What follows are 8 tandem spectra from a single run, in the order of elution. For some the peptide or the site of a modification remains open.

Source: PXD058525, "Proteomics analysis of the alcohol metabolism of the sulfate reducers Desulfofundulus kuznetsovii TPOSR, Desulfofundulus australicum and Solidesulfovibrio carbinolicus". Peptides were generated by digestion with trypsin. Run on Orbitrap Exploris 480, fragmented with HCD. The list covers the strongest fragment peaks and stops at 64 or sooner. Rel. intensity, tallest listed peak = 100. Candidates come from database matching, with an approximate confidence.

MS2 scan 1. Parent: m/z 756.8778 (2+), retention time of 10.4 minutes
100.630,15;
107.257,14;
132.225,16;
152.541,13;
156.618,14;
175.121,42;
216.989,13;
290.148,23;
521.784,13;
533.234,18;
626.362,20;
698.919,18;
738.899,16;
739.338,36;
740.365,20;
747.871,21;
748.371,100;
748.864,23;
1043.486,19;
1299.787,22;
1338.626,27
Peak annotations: 175.12 (y1) | 290.15 (y2) | 533.23 (y5) | 626.36 (b6) | 747.87 (prec-H2O^2) | 748.37 (prec-NH3^2) | 1043.49 (y11) | 1338.63 (b14)
Top candidate: RLAEGVPAGEGGEDR (90%)
Monoisotopic mass: 1511.7328 Da; Precursor mass error: +5.4 ppm; Precursor neutral mass: 1511.741 Da

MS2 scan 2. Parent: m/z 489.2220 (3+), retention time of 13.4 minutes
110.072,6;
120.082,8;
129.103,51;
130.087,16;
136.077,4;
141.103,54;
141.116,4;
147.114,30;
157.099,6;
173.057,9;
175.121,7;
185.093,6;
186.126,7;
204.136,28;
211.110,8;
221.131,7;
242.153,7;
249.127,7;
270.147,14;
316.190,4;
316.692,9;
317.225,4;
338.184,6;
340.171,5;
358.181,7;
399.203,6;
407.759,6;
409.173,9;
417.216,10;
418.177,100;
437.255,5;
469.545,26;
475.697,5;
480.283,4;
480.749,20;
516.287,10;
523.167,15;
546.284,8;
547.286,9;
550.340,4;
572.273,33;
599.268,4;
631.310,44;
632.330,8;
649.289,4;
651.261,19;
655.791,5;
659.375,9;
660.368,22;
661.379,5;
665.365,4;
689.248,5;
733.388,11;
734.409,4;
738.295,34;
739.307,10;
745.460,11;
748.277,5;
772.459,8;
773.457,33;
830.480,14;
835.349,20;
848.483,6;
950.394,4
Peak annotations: none
Top candidate: not identified
Precursor neutral mass: 1464.644 Da

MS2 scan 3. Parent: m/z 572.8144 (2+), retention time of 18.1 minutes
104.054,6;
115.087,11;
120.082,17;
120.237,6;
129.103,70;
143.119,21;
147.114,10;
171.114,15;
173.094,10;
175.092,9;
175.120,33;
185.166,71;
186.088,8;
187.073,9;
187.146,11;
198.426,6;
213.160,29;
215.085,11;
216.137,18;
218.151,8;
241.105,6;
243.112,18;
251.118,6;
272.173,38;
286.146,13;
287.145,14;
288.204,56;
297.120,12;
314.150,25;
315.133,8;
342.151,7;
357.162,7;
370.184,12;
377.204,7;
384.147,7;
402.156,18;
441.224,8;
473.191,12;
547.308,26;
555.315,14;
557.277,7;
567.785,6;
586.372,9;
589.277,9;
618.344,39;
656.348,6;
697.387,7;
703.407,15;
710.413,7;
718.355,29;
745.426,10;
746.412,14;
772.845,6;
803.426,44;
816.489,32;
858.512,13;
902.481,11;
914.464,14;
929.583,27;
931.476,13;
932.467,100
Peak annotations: 104.05 (immonium M) | 175.12 (y1) | 185.17 (a2) | 213.16 (b2) | 297.12 (EGQ-H2O internal) | 314.15 (GQAG internal) | 315.13 (EGQ internal) | 547.31 (y5) | 618.34 (y6) | 803.43 (y8) | 914.46 (y9-H2O) | 932.47 (y9)
Top candidate: LVEGQAGLAMR (95%)
Monoisotopic mass: 1143.6070 Da; Precursor mass error: +6.3 ppm; Precursor neutral mass: 1143.614 Da

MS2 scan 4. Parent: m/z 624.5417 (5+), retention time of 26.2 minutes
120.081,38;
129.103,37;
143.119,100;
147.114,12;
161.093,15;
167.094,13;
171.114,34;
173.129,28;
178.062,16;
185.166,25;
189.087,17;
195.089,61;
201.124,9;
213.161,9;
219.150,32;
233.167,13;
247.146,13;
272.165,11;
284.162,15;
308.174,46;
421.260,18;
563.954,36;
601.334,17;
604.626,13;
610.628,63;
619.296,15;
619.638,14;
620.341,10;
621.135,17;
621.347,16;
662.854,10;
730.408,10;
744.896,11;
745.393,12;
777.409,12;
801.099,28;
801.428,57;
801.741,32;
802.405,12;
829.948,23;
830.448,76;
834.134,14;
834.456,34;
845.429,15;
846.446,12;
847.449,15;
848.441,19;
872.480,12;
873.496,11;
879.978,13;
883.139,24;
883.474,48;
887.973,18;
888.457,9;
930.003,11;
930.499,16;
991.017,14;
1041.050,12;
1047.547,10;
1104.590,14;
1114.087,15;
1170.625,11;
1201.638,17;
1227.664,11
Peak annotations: none
Top candidate: unidentified
Precursor neutral mass: 3117.672 Da

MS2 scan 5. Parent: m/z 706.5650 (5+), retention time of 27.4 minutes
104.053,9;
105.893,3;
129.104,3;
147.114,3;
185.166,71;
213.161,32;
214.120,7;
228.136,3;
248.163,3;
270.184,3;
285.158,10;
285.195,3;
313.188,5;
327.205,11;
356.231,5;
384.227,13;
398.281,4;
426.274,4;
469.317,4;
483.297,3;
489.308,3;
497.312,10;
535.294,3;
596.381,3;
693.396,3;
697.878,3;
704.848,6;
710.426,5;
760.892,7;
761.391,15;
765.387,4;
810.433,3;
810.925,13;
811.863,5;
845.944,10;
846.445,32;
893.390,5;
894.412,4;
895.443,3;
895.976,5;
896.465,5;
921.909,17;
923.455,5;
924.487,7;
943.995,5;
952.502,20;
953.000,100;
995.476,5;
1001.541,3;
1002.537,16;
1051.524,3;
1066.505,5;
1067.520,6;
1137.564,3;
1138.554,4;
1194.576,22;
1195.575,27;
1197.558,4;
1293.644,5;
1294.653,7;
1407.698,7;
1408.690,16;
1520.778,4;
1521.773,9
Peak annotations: none
Top candidate: no peptide assigned
Precursor neutral mass: 3527.789 Da
A peptide near this m/z would explain some peaks: IVGGVAVINVGAATETEMKEK (3+, m/z 706.05): 147.11 (y1) | 213.16 (b2) | 270.18 (b3) | 327.21 (b4) | 426.27 (b5) | 497.31 (b6) | 535.29 (y4) | 596.38 (b7) | 995.48 (y8) | 1066.51 (y9) | 1293.64 (y12)

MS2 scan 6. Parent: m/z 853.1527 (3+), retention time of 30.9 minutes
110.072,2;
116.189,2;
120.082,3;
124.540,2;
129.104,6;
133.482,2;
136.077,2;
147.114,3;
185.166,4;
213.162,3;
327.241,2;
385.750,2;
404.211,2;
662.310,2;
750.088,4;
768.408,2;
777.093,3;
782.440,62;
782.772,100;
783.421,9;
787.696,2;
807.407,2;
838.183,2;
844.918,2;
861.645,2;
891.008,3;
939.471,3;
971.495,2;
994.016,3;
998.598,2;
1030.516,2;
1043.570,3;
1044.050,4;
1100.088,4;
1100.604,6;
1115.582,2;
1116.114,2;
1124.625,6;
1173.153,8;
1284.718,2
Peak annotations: 129.10 (y1-H2O) | 147.11 (y1) | 185.17 (a2) | 213.16 (b2) | 385.75 (y7^2) | 750.09 (y21^3) | 782.44 (y22^3) | 782.77 (y22^3 13C) | 891.01 (y17^2) | 998.60 (y9) | 1100.09 (b21^2) | 1116.11 (y21-NH3^2) | 1124.63 (y21^2) | 1173.15 (y22^2)
Top candidate: VLPPELQNQIAAGEVVERPASVLK (90%)
Monoisotopic mass: 2556.4275 Da; Precursor mass error: +3.4 ppm; Precursor neutral mass: 2556.436 Da

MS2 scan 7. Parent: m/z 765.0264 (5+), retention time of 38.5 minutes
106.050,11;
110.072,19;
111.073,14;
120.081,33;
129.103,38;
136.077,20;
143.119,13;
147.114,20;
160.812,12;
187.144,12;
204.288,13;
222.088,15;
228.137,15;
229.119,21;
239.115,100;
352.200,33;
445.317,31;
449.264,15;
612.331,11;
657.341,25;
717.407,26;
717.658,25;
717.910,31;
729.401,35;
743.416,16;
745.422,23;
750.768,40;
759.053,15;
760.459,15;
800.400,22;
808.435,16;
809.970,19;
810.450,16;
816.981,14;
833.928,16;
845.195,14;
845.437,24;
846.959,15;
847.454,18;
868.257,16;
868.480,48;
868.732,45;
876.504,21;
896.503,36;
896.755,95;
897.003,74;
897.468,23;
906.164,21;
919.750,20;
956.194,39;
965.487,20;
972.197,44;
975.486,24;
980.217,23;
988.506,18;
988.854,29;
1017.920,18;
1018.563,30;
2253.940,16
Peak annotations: 110.07 (immonium H) | 120.08 (immonium F) | 129.10 (y1-H2O) | 136.08 (immonium Y) | 147.11 (y1) | 228.14 (VAG internal) | 239.12 (b2) | 352.20 (b3) | 445.32 (y4) | 449.26 (y8^2) | 657.34 (b6) | 760.46 (y7) | 956.19 (y26^3)
Top candidate: THLSFALNAPNYKDFGVRPLIGWVAGVHLSDLGKK (60%)
Precursor neutral mass: 3820.096 Da

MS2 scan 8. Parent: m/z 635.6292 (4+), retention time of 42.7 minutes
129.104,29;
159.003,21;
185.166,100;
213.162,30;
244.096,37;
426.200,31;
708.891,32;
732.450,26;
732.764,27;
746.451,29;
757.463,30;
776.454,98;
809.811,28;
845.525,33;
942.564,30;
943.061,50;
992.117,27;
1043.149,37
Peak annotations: 129.10 (y1-H2O) | 185.17 (a2) | 213.16 (b2) | 244.10 (DQ internal) | 746.45 (y7) | 757.46 (y15^2) | 776.45 (y22^3) | 845.53 (y8) | 942.56 (y18^2) | 943.06 (y18^2 13C) | 992.12 (y19^2)
Top candidate: IVDQTVIEKGLAIGEKVITSGQIK (60%)
Precursor neutral mass: 2538.488 Da